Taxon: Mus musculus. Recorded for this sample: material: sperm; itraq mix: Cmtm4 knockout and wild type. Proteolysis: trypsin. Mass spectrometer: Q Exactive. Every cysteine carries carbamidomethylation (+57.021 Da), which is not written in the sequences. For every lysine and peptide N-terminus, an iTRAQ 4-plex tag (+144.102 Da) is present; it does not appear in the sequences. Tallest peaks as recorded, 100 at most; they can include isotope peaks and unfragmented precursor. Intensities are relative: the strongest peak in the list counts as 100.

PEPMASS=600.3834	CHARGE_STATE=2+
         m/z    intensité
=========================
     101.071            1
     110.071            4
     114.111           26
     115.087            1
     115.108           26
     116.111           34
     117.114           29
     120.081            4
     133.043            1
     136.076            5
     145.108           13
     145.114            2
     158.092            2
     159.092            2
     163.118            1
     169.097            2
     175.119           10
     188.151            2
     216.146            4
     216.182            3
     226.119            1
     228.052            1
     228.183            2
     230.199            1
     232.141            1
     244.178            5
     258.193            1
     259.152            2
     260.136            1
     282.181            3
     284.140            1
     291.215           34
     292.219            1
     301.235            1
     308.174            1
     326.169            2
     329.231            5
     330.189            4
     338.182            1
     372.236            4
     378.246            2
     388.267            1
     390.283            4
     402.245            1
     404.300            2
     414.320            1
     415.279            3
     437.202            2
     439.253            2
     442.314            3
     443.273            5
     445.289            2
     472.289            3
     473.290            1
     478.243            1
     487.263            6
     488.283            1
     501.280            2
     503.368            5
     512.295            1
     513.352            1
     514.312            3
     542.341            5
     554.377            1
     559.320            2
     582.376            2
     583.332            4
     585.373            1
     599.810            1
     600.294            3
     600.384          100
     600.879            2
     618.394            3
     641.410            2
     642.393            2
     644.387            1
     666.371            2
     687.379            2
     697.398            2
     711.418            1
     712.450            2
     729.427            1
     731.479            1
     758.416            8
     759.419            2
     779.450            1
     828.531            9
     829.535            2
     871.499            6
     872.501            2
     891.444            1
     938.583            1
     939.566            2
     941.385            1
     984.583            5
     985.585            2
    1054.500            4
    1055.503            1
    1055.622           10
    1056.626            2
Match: VQPLDLVK
Confidence in the match: firm, 99%
Runners-up: -
Precursor error: -0.5 ppm
Cleavages seen: 7 of 7
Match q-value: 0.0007
Source protein: Mitochondrial 2-oxoglutarate/malate carrier protein (Slc25a11, Q9CR62)
Protein positions: 39-46
Protein's organism: Mus musculus
Precursor neutral mass: 1198.752 Da
Explained peaks:
imm. Q 101.071
reporter ion 114.111
reporter ion 115.108
reporter ion 116.111
reporter ion 117.114
tag ion 145.108
a1 216.182
b1 244.178
y1 291.215
y1+i 292.219
int. PLD 326.169
b2 372.236
y2 390.283
int. PLDL 439.253
y3 503.368
a4 554.377
b4 582.376
parent^2 600.384
y4 618.394
b5 697.398
y5 731.479
y6 828.531
y6+i 829.535
y7-18 938.583
y7-17 939.566